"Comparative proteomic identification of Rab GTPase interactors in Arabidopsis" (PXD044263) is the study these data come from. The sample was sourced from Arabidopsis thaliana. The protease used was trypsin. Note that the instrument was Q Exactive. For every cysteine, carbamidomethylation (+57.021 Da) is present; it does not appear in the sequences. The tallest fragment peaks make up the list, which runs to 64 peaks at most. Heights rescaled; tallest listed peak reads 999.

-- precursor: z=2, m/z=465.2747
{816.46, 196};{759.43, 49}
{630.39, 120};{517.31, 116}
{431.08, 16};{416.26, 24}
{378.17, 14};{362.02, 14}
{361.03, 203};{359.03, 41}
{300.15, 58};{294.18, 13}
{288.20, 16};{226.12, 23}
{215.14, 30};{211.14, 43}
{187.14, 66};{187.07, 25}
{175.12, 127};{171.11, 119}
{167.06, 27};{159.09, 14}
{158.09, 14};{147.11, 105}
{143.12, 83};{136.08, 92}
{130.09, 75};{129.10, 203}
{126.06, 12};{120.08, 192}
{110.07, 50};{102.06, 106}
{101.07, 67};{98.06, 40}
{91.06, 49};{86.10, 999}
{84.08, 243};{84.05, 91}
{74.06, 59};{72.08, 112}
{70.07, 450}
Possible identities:
- LGELTQLR | confident, 99%
Molecular formula: C40H72N12O13
Theoretical neutral mass: 928.5342 Da
Precursor error: +0.7 ppm
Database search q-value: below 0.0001
Ions assigned:
ion	m/z
T immonium	74.06
E-H2O immonium	84.05
L/I immonium	86.10
Q immonium	101.07
E immonium	102.06
a(2)	143.12
y(1)-NH3	158.09
b(2)	171.11
y(1)	175.12
GE internal	187.07
LT-CO internal	187.14
LT internal	215.14
y(2)	288.20
b(3)	300.15
y(3)	416.26
y(4)	517.31
y(5)	630.39
y(6)	759.43
y(7)	816.46